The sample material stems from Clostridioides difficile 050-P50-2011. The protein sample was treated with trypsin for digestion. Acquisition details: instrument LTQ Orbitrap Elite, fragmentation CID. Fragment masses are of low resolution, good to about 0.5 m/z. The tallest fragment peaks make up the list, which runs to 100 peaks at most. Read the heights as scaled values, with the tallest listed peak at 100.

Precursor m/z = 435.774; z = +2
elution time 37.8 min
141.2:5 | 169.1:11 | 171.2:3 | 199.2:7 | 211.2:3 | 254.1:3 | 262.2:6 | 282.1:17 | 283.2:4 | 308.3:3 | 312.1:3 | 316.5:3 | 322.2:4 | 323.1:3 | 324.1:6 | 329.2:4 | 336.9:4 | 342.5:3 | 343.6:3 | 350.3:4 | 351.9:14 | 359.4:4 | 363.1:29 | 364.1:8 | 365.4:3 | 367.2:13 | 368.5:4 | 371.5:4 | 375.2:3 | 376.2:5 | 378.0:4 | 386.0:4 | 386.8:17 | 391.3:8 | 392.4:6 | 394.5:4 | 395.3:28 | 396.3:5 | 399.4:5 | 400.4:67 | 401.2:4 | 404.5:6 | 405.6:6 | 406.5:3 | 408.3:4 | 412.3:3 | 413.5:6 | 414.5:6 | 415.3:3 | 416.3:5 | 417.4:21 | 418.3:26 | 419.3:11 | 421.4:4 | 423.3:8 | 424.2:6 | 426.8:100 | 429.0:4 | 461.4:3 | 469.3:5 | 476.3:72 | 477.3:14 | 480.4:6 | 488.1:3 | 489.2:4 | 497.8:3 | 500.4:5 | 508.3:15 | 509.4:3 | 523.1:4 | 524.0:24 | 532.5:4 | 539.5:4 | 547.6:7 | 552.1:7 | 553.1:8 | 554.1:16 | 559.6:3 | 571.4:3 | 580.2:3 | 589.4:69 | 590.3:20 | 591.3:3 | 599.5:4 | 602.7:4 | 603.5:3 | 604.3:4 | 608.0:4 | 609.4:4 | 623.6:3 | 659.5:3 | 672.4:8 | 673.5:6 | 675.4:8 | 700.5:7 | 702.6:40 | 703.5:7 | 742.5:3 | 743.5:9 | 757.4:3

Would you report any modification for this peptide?
No, none.

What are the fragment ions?
426.8 -> prec-H2O++, 476.3 -> y4+, 589.4 -> y5+, 400.4 -> y7++, 702.6 -> y6+, 363.1 -> y3+, 395.3 -> b4+, 590.3 -> y5+ iso1, 282.1 -> b3+, 508.3 -> b5+, 351.9 -> y6++, 477.3 -> y4+ iso1, 367.2 -> a4+, 169.1 -> b2+, 364.1 -> y3+ iso1, 703.5 -> y6+ iso1, 262.2 -> y2+, 396.3 -> b4+ iso1, 609.4 -> b6+, 571.4 -> y5-H2O+, 509.4 -> b5+ iso1

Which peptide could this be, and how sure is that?
APIILTSR
Probability correct: 0.99
Other possibilities: none in contention

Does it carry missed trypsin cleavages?
No site was missed.

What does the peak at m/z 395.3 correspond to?
Assignment for m/z 395.3: b4+, i.e. the first 4 residues (APII), charge 1+.